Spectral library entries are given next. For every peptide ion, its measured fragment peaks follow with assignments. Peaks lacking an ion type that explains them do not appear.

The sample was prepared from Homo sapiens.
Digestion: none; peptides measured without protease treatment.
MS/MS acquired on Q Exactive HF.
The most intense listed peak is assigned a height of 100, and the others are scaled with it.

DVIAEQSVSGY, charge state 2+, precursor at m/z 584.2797
    84.045:11 E-H2O immonium
    86.097:45 L/I immonium
    101.071:6 Q immonium
    136.076:56 Y immonium
    182.082:100 y1
    187.108:53 a2
    215.103:38 b2
    239.103:48 y2
    314.171:6 int. IAE
    326.135:34 y3
    328.187:24 b3
    329.147:7 int. AEQ
    399.225:12 b4
    442.231:7 int. IAEQ
    528.267:13 b5
    725.347:8 b7-H2O
    743.357:6 b7
Reliability: 0.99

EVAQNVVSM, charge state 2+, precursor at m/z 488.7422
    72.082:62 V immonium
    84.045:11 E-H2O immonium
    101.072:6 Q immonium
    102.056:10 a1
    104.054:11 M immonium
    150.059:69 y1
    201.124:17 a2
    229.118:11 b2
    237.091:100 y2
    314.147:10 int. AQN
    342.177:6 int. QNV
    413.215:10 int. VAQN
    524.247:14 b5-H2O
    525.234:8 b5-NH3
    542.258:17 b5
    623.316:18 b6-H2O
    641.326:19 b6
Reliability: 0.99

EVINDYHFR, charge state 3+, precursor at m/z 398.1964
    84.045:4 E-H2O immonium
    86.097:67 L/I immonium
    87.056:3 N immonium
    88.040:3 D immonium
    102.056:3 a1
    110.072:3 H immonium
    120.081:11 F immonium
    136.076:7 Y immonium
    175.119:4 y1
    201.124:15 a2
    202.083:2 int. ND-CO
    211.109:5 b2-H2O
    228.135:3 int. IN
    229.119:3 b2
    230.077:5 int. ND
    322.188:9 y2
    343.161:2 int. IND
    393.142:2 int. NDY
    459.247:26 y3
    622.310:34 y4
    737.337:41 y5
    834.353:30 y6-NH3
    851.381:100 y6
    947.440:10 y7-NH3
    964.462:33 y7
Reliability: 0.99

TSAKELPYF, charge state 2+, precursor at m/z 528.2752
    74.061:18 a1
    84.045:8 E-H2O immonium
    84.082:35 K-NH3 immonium
    86.097:100 L/I immonium
    102.055:12 E immonium
    120.081:98 F immonium
    136.076:39 Y immonium
    161.092:11 a2
    166.087:69 y1
    189.087:15 b2
    233.128:11 int. PY-CO
    261.124:16 int. PY
    329.150:10 y2
    388.220:14 b4
    426.202:19 y3
    630.347:28 b6
Reliability: 0.99